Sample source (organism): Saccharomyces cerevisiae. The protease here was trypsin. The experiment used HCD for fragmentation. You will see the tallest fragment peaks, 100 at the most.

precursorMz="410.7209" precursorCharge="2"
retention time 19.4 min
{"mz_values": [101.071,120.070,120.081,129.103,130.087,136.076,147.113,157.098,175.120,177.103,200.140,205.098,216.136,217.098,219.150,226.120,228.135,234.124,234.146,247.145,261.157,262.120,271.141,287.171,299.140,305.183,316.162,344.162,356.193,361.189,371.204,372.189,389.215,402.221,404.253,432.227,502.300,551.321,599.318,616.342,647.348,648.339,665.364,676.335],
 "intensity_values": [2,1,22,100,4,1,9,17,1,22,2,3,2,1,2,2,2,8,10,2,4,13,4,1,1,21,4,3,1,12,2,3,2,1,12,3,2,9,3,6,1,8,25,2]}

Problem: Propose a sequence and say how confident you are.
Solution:
  GFNLQNK (confidence 0.99)

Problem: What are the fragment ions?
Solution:
mz,ion
101.071,imm Q
120.081,imm F
129.103,y1-H2O
130.087,y1-NH3
147.113,y1
177.103,a2
205.098,b2
261.157,y2
356.193,NLQ internal
371.204,y3-H2O
372.189,y3-NH3
389.215,y3
432.227,b4
502.300,y4
599.318,y5-NH3
616.342,y5
Likely co-fragmented peptide: GVNFVASK (2+), giving b2 157.098, y2 234.146, b3 271.141, y3 305.183, y4 404.253, y5 551.321, y6 665.364